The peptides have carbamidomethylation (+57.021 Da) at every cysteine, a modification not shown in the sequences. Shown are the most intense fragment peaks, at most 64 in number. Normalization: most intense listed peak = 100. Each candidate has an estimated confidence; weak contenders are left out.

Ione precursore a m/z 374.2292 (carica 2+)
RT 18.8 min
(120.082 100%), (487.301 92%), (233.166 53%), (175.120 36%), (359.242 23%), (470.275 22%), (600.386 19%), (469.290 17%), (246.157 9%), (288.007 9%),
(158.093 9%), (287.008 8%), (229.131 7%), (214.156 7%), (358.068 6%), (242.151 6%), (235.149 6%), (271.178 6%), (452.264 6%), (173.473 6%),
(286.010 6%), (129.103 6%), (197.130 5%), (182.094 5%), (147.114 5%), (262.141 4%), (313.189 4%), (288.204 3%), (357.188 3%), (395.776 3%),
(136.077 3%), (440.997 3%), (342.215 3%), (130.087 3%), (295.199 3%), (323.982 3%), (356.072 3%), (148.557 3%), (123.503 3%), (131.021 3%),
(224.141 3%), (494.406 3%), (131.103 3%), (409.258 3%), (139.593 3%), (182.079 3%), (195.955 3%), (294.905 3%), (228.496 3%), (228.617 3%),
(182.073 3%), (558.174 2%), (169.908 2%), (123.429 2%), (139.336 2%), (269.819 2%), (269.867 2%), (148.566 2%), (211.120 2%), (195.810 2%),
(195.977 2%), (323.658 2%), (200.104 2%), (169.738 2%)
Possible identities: {"FIGAIAR": "98%"}
Modifications: none; Molecular formula: C35H58N10O8; Monoisotopic mass: 746.4439 Da; Error: -0.1 ppm; Bonds covered: 5 of 6; From protein: Glycosyltransferase family 1 protein (KSMBR1_0882, A0A2C9CCT6); Position in protein: 131-137; Order taken from the database: G3-A4
Ions assigned:
(120.082 100%) (imm F), (487.301 92%) (y5), (233.166 53%) (a2), (175.120 36%) (y1), (359.242 23%) (y3), (470.275 22%) (y5-NH3), (600.386 19%) (y6), (469.290 17%) (?), (246.157 9%) (y2), (288.007 9%) (?),
(158.093 9%) (y1-NH3), (287.008 8%) (?), (229.131 7%) (y2-NH3), (214.156 7%) (?), (358.068 6%) (?), (242.151 6%) (int. IGA), (235.149 6%) (?), (271.178 6%) (?), (452.264 6%) (?), (173.473 6%) (?),
(286.010 6%) (?), (129.103 6%) (?), (197.130 5%) (?), (182.094 5%) (?), (147.114 5%) (?), (262.141 4%) (?), (313.189 4%) (int. GAIA), (288.204 3%) (?), (357.188 3%) (?), (395.776 3%) (?),
(136.077 3%) (?), (440.997 3%) (?), (342.215 3%) (y3-NH3), (130.087 3%) (?), (295.199 3%) (?), (323.982 3%) (?), (356.072 3%) (?), (148.557 3%) (?), (123.503 3%) (?), (131.021 3%) (?),
(224.141 3%) (?), (494.406 3%) (?), (131.103 3%) (?), (409.258 3%) (?), (139.593 3%) (?), (182.079 3%) (?), (195.955 3%) (?), (294.905 3%) (?), (228.496 3%) (?), (228.617 3%) (?),
(182.073 3%) (?), (558.174 2%) (?), (169.908 2%) (?), (123.429 2%) (?), (139.336 2%) (?), (269.819 2%) (?), (269.867 2%) (?), (148.566 2%) (?), (211.120 2%) (?), (195.810 2%) (?),
(195.977 2%) (?), (323.658 2%) (?), (200.104 2%) (?), (169.738 2%) (?)

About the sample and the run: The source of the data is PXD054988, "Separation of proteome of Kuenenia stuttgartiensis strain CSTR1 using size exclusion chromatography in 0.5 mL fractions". The biological material was derived from Candidatus Kuenenia stuttgartensis. The sample: run type: fraction series; strain: CSTR1; material: cell extract; extract: size exclusion fraction F18 (0.5 mL); fraction: F18. Cleavage enzyme: trypsin. Note that the data were acquired on Orbitrap Fusion with HCD fragmentation.